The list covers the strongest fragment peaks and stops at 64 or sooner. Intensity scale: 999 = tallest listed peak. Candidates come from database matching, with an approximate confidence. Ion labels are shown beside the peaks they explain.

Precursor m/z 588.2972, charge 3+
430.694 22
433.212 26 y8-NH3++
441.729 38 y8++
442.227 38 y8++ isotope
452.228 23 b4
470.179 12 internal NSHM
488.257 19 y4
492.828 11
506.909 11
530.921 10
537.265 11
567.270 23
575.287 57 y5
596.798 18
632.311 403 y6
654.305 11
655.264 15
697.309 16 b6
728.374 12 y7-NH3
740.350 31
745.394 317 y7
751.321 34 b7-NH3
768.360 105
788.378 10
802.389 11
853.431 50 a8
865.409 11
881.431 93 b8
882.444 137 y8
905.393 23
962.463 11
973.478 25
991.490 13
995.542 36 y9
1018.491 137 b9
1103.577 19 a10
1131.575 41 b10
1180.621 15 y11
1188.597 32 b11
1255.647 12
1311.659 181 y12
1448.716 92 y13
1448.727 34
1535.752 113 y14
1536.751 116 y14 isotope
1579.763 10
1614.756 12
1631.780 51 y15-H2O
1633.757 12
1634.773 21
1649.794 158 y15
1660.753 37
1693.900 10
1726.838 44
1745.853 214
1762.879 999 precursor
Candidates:
1. LNSHMNALHLGSQANR | 99%
Elemental formula: C72H119N27O23S
Precursor mass error: +0.3 ppm
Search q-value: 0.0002
Protein's organism: Homo sapiens
Neutral mass: 1761.870 Da
Residues whose order the peaks leave open: Q13-R16

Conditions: Organism(s): Homo sapiens. Proteins were digested with trypsin. Acquisition instrument: timsTOF Pro. Fragment peaks have been charge-reduced to 1+ wherever their charge could be determined.